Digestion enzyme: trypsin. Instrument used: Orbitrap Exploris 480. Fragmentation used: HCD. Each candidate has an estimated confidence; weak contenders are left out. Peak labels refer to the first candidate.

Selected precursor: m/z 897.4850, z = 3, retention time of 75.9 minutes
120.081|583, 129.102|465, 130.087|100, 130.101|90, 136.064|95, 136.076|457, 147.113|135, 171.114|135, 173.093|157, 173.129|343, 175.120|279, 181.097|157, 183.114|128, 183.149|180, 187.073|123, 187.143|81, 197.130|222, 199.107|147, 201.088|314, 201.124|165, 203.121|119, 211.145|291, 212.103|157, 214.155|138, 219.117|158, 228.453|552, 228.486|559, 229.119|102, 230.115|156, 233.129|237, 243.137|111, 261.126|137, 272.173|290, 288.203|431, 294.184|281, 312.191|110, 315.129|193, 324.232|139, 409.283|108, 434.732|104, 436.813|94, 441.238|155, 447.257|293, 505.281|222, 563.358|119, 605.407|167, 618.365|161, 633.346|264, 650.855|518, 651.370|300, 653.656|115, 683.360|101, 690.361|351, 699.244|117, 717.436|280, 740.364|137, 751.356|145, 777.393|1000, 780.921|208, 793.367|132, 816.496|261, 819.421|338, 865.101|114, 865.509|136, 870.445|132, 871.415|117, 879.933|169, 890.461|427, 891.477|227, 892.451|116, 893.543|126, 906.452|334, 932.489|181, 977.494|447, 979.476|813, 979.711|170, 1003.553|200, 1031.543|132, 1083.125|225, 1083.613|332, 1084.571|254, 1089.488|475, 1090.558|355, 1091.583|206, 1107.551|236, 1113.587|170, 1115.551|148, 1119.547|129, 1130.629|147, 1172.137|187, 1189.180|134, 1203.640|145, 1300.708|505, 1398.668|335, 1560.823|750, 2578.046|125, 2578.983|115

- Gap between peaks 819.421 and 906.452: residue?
  Spacing 87.031 -> serine (S), residue mass 87.032.

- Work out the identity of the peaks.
  147.113 (y_1 +K) | 633.346 (y_6) | 819.421 (y_8 +GE) | 906.452 (y_9 +S) | 977.494 (y_10 +A) | 1090.558 (y_11 +L) | 1203.640 (y_12 +I) | 1300.708 (y_13 +P) | 650.855 (y_13++) | 1560.823 (y_15 +PY) | 780.921 (y_15++) | 1083.125 (y_21++) | 201.088 (b_2 +AE) | 315.129 (b_3 +N) | 932.489 (b_10) | 1031.543 (b_11 +V) | 1130.629 (b_12 +V) | 129.102 (y_1-H2O) | 130.087 (y_1-NH3) | 1113.587 (b_12-NH3) | 173.093 (a_2) | 1003.553 (a_11) | 891.477 (parent-H2O+++) | 212.103 (int(PGG)) | 294.184 (int(PPV)) | 409.283 (int(PVLV)) | 136.076 (immonium Y)

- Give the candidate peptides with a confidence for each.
  #1 AENPGGPPVLVVPYPILASGETAKEGK	0.99

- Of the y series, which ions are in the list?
  y1, y6, y8, y9, y10, y11, y12, y13, y15 and y21.